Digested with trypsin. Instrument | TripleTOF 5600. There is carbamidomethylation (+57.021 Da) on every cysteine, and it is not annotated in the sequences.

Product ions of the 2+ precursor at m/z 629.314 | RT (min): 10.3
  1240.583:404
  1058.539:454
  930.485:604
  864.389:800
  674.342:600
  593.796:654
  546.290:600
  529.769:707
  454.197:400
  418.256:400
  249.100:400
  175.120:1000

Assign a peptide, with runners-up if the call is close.
AQQGAQGAAGSGVR
Certainty: secure, 99%

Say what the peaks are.
y1+: 175.120
y4+: 418.256
y6+: 546.290
y8+: 674.342
y11+: 930.485
y12+: 1058.539
y12++: 529.769
y13++: 593.796